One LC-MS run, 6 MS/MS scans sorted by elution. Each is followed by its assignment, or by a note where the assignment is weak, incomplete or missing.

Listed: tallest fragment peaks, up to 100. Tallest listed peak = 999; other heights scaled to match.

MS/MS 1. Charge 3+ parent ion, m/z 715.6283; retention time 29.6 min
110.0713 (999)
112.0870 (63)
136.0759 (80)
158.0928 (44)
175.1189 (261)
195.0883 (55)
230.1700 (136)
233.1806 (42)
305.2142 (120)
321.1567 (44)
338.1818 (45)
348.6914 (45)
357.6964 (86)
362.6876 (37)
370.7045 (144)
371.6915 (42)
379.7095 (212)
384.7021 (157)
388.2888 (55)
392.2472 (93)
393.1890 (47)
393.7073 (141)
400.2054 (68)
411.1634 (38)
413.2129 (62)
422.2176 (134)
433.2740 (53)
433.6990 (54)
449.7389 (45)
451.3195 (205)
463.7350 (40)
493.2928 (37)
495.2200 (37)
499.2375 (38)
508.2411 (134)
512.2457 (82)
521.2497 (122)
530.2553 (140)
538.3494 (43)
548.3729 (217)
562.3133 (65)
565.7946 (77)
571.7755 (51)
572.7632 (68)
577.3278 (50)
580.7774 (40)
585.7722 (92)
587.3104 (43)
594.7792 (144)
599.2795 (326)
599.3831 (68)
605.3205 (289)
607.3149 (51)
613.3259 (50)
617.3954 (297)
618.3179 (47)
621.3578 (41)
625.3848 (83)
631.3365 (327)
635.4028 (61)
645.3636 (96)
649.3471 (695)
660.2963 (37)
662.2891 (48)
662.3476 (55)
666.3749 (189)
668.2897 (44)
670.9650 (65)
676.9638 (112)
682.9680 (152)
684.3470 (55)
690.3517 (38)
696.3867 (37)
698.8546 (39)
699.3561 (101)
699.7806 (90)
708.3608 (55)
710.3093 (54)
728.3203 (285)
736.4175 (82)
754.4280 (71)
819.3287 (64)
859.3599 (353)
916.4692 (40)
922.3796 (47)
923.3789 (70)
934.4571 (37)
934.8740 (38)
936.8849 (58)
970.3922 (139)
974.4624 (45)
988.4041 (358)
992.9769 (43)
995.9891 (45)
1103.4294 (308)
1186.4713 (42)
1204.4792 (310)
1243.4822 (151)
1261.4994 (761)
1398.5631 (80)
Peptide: [TMTpro]-STSS[Phospho]HGTDEMESSSYR
P(correct): 50%
Other contenders: [TMTpro]-STS[Phospho]SHGTDEMESSSYR, 40%
Protein match: PHD finger protein 6 (PHF6, Q8IWS0) | Protein's organism: Homo sapiens | Observed mass: 2143.863 Da
Fragment matches (best match): 110.0713 (imm(H)); 112.0870 (imm(R-NH3)); 136.0759 (imm(Y)); 158.0928 (y1-NH3); 175.1189 (y1); 195.0883 (int(HG)); 305.2142 (cleaved tag); 321.1567 (y2-NH3); 338.1818 (y2); 392.2472 (b1); 393.7073 (b5-H3PO4^2+); 411.1634 (int(HGTD)); 422.2176 (b6-H3PO4^2+); 493.2928 (b2); 495.2200 (y4-NH3); 512.2457 (y4); 530.2553 (b8-H3PO4^2+); 562.3133 (b3-H2O); 594.7792 (b9-H3PO4^2+); 599.2795 (y5); 649.3471 (b4-H3PO4); 660.2963 (b10-H3PO4^2+); 682.9680 (parent-H3PO4^3+); 699.7806 (y12^2+); 710.3093 (y6-H2O); 728.3203 (y6); 859.3599 (y7); 970.3922 (y8-H2O); 988.4041 (y8); 1103.4294 (y9); 1186.4713 (y10-H2O); 1204.4792 (y10); 1243.4822 (y11-H2O); 1261.4994 (y11); 1398.5631 (y12)

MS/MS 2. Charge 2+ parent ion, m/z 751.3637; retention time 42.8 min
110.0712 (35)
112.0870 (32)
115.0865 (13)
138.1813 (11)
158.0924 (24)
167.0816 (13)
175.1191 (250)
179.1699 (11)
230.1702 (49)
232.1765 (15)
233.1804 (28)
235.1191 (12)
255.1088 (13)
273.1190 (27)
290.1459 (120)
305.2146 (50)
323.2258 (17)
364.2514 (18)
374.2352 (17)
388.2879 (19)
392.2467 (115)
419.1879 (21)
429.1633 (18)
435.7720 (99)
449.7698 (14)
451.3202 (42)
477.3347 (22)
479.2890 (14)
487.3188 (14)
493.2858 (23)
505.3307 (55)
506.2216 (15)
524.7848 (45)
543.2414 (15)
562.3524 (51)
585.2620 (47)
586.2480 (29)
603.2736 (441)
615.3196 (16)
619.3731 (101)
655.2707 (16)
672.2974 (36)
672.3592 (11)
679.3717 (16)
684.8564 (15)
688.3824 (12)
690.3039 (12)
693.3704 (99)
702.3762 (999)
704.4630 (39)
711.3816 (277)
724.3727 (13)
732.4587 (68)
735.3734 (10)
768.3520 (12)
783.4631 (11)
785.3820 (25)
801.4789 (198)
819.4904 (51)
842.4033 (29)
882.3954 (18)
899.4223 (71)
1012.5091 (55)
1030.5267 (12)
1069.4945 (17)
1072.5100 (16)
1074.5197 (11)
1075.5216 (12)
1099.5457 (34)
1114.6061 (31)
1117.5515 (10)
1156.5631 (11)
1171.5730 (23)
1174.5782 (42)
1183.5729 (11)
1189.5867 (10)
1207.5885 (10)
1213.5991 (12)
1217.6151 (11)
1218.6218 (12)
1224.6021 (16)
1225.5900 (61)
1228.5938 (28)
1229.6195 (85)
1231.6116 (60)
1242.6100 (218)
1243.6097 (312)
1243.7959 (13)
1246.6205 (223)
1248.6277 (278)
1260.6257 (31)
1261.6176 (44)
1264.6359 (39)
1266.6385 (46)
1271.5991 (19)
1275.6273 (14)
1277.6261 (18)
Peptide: [TMTpro]-SLGGIS[Phospho]PSEDR
P(correct): 99%
Other contenders: none
Backbone bonds with an ion: 10 of 10 | Protein match: Unconventional myosin-IXa (MYO9A, B2RTY4) | Protein's organism: Homo sapiens | Observed mass: 1500.713 Da
Fragment matches: 112.0870 (imm(R-NH3)); 158.0924 (y1-NH3); 175.1191 (y1); 273.1190 (y2-NH3); 290.1459 (y2); 305.2146 (cleaved tag); 364.2514 (a1); 392.2467 (b1); 419.1879 (y3); 429.1633 (int(PSED)); 477.3347 (a2); 487.3188 (b2-H2O); 505.3307 (b2); 506.2216 (y4); 562.3524 (b3); 585.2620 (y5-H2O); 586.2480 (y5-NH3); 603.2736 (y5); 619.3731 (b4); 672.2974 (y6-H3PO4); 702.3762 (parent-H3PO4^2+); 704.4630 (a5); 732.4587 (b5); 785.3820 (y7-H3PO4); 801.4789 (b6-H3PO4); 842.4033 (y8-H3PO4); 899.4223 (y9-H3PO4); 1012.5091 (y10-H3PO4); 1114.6061 (b9-H3PO4)

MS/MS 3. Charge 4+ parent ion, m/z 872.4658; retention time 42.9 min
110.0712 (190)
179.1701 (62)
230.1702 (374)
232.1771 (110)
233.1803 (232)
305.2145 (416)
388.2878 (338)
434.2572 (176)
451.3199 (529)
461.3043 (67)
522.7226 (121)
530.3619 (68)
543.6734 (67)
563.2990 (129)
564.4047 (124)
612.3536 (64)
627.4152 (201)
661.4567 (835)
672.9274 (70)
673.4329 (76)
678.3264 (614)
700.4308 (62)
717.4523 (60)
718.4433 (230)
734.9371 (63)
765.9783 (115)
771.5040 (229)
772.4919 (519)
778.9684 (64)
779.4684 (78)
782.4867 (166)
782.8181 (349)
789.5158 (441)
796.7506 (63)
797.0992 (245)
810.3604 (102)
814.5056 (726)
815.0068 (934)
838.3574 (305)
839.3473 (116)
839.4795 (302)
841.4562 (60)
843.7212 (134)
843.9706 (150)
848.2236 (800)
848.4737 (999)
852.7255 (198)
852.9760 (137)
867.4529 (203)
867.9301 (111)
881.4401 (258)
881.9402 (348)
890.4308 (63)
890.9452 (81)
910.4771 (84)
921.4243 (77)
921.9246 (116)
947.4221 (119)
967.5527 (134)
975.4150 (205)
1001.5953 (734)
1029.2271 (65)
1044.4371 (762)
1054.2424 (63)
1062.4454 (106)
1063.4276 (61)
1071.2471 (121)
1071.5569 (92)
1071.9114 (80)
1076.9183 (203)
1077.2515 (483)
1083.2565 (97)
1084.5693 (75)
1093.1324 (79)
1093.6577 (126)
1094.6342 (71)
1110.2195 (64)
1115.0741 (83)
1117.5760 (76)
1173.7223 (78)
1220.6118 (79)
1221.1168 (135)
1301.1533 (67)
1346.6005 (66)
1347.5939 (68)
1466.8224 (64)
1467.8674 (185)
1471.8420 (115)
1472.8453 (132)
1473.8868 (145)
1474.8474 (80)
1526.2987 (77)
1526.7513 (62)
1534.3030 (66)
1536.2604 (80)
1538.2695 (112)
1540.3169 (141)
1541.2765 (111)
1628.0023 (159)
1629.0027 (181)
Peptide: [TMTpro]-EEDC[Carbamidomethyl]HS[Phospho]PTSK[TMTpro]PPK[TMTpro]PDQPLK[TMTpro]
P(correct): 90%
Other contenders: [TMTpro]-EEDC[Carbamidomethyl]HSPTS[Phospho]K[TMTpro]PPK[TMTpro]PDQPLK[TMTpro], 5%
Backbone bonds with an ion: 14 of 18 | Protein match: Eukaryotic translation initiation factor 4B (EIF4B, P23588) | Protein's organism: Homo sapiens | Observed mass: 3485.834 Da
Fragment matches (best match): 110.0712 (imm(H)); 305.2145 (cleaved tag); 434.2572 (b1); 451.3199 (y1); 522.7226 (b6-H3PO4^2+); 563.2990 (b2); 564.4047 (y2); 627.4152 (int(K[TMTpro]PP)); 661.4567 (y3); 678.3264 (b3); 717.4523 (y7^2+); 718.4433 (int(PTSK[TMTpro])); 765.9783 (y8^2+); 771.5040 (y4-H2O); 772.4919 (y4-NH3); 782.4867 (y13^3+); 782.8181 (y13^3+ isotope); 789.5158 (y4); 810.3604 (a4); 814.5056 (y9^2+); 815.0068 (y9^2+ isotope); 838.3574 (b4); 881.4401 (b10-H3PO4^2+); 881.9402 (b10-H3PO4^2+ isotope); 921.4243 (b10-H2O^2+); 921.9246 (b10-H2O^2+ isotope); 947.4221 (a5); 967.5527 (int(PPK[TMTpro]PDQ)); 975.4150 (b5); 1001.5953 (y6); 1044.4371 (b6-H3PO4); 1628.0023 (y9); 1629.0027 (y9 isotope)

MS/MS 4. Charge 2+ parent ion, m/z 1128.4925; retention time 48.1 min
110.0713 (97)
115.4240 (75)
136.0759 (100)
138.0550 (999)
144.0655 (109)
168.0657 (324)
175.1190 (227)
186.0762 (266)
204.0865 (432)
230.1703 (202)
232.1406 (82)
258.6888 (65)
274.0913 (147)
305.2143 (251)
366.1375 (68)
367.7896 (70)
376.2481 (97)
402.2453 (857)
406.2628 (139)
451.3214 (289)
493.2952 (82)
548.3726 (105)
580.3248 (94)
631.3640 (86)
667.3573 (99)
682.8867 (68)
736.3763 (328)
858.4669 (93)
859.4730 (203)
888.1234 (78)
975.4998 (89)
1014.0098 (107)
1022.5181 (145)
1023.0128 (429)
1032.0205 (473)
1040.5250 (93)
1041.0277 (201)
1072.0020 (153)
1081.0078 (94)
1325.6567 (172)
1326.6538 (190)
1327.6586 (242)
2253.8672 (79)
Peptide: [TMTpro]-TSSSS[Phospho]PANS[Phospho]DVEIDGIGR
P(correct): 98%
Other contenders: none
Backbone bonds with an ion: 8 of 17 | Protein match: Zinc finger C3H1 domain-containing protein (ZFC3H1, O60293) | Protein's organism: Homo sapiens | Observed mass: 2254.970 Da
Fragment matches: 175.1190 (y1); 232.1406 (y2); 305.2143 (cleaved tag); 402.2453 (y4); 406.2628 (b1); 493.2952 (b2); 580.3248 (b3); 667.3573 (b4); 736.3763 (b5-H3PO4); 858.4669 (y8)

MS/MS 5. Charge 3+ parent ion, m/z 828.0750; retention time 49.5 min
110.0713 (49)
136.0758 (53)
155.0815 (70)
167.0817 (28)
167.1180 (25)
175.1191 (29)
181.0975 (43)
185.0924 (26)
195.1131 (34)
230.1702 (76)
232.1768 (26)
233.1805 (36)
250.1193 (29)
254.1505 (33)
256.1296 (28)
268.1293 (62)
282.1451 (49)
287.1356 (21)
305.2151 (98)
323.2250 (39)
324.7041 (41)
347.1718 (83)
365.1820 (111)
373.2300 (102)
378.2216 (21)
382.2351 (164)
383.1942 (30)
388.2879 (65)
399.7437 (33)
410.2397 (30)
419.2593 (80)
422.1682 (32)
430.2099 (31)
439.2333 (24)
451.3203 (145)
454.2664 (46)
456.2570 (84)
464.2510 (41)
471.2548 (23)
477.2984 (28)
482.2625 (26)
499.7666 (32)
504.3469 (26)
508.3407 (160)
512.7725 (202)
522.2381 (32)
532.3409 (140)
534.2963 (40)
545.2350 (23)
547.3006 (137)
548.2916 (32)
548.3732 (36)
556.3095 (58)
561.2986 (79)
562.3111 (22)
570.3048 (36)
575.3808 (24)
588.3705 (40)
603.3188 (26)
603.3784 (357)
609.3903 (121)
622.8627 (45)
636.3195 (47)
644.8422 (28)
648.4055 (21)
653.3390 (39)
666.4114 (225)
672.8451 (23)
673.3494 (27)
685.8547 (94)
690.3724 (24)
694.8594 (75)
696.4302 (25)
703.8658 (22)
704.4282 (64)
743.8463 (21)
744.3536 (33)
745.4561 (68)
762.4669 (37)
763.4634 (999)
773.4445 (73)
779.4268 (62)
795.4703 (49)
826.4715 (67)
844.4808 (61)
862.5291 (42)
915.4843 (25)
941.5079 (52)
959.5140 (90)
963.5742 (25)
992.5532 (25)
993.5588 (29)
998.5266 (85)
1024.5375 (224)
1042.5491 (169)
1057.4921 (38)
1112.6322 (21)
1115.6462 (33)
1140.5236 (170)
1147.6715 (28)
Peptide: [TMTpro]-NLATS[Phospho]ADT[Phospho]PPSTVPGTGK[TMTpro]
P(correct): 98%
Other contenders: none
Backbone bonds with an ion: 14 of 17 | Protein match: Serine/threonine-protein kinase SMG1 (SMG1, Q96Q15) | Protein's organism: Homo sapiens | Observed mass: 2481.203 Da
Fragment matches: 155.0815 (int(PG)); 167.0817 (int(PS-H2O)); 167.1180 (int(PP-CO)); 185.0924 (int(PS)); 195.1131 (int(PP)); 254.1505 (int(VPG)); 256.1296 (int(PGT)); 282.1451 (int(PPS)); 305.2151 (cleaved tag); 324.7041 (y4-H2O^2+); 373.2300 (y5-H2O^2+); 382.2351 (y5^2+); 383.1942 (int(PPST)); 419.2593 (b1); 451.3203 (y1); 482.2625 (int(PPSTV)); 504.3469 (a2); 508.3407 (y2); 532.3409 (b2); 575.3808 (a3); 603.3784 (b3); 609.3903 (y3); 622.8627 (y10^2+); 648.4055 (y4-H2O); 666.4114 (y4); 704.4282 (b4); 745.4561 (y5-H2O); 763.4634 (y5); 773.4445 (b5-H3PO4); 844.4808 (b6-H3PO4); 862.5291 (y6); 959.5140 (b7-H3PO4); 963.5742 (y7); 1057.4921 (b7); 1140.5236 (b8-H3PO4); 1147.6715 (y9)

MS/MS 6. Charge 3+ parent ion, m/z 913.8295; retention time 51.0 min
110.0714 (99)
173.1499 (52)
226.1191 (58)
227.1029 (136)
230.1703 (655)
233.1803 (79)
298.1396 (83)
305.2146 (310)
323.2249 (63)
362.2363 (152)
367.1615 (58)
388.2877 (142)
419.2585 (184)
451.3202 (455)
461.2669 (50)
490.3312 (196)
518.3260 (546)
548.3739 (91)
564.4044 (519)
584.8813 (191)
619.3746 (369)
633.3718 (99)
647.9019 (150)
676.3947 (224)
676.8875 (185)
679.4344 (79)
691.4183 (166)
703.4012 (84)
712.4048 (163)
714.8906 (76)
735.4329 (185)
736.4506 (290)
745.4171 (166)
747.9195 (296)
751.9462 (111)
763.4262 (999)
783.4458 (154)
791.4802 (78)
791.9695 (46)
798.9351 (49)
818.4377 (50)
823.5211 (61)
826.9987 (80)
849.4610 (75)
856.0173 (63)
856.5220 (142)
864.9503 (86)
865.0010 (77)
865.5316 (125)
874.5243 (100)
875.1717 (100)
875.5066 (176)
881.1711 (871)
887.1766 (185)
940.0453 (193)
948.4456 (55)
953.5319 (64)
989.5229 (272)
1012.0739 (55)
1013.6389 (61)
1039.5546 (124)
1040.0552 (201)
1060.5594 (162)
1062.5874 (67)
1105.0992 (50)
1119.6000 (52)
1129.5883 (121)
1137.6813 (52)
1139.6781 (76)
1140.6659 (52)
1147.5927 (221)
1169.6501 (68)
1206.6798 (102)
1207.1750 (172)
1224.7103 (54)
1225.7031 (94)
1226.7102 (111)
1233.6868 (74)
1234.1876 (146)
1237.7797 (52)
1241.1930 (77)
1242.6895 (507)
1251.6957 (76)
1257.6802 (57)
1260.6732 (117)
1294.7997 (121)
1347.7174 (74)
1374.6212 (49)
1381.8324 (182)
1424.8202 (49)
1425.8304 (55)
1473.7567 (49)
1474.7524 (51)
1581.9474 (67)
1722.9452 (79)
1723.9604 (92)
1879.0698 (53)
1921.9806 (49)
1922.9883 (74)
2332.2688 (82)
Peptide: [TMTpro]-GGVTGSPEASISGS[Phospho]K[TMTpro]GDLK[TMTpro]
P(correct): 99%
Other contenders: none
Backbone bonds with an ion: 16 of 18 | Protein match: Neuroblast differentiation-associated protein AHNAK (AHNAK, Q09666) | Protein's organism: Homo sapiens | Observed mass: 2738.467 Da
Fragment matches: 227.1029 (int(PE)); 298.1396 (int(PEA)); 305.2146 (cleaved tag); 362.2363 (b1); 419.2585 (b2); 451.3202 (y1); 490.3312 (a3); 518.3260 (b3); 564.4044 (y2); 584.8813 (y5^2+); 619.3746 (b4); 647.9019 (y7-H3PO4^2+); 676.3947 (b5); 679.4344 (y3); 691.4183 (y8-H3PO4^2+); 735.4329 (a6); 736.4506 (y4); 745.4171 (b6-H2O); 763.4262 (b6); 791.4802 (y10-H3PO4^2+); 826.9987 (y11-H3PO4^2+); 881.1711 (parent-H3PO4^3+); 940.0453 (y13-H3PO4^2+); 953.5319 (b15-H3PO4^2+); 989.5229 (b8); 1012.0739 (y15-H3PO4^2+); 1039.5546 (b17-H3PO4^2+); 1040.0552 (b17-H3PO4^2+ isotope); 1060.5594 (b9); 1062.5874 (y16-H3PO4^2+); 1119.6000 (a10); 1129.5883 (b10-H2O); 1147.5927 (b10); 1237.7797 (y6-H3PO4); 1260.6732 (b11); 1294.7997 (y7-H3PO4); 1347.7174 (b12); 1381.8324 (y8-H3PO4); 1473.7567 (b14-H3PO4); 1474.7524 (b14-H3PO4 isotope); 1581.9474 (y10-H3PO4); 1879.0698 (y13-H3PO4)

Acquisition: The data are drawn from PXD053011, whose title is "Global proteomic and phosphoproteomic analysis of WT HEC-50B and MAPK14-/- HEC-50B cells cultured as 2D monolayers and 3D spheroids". Sample: Homo sapiens. The study asks how 3D spheroid culture, which mimics malignant peritoneal effusion, changes the proteome and phosphoproteome of high grade endometrial carcinoma cells, and whether the kinase MAPK14 (p38a) is needed for these changes. Wild type and MAPK14 knockout HEC-50B cells were grown as 2D monolayers or 3D spheroids for 12 days in biological triplicate, then TMTpro 16plex labelled and pooled. These runs are the phosphopeptide-enriched fractions of the pooled plex. Sample details: strain: HEC-50B; material: cells; time: 12 days culture; extract: phosphopeptides (Fe-NTA enrichment); mixed conditions: wild type and MAPK14 knockout, 2D monolayer and 3D spheroid; fraction: 2. Cleavage enzyme: trypsin. Fragmentation by HCD; spectra measured on Orbitrap Exploris 480.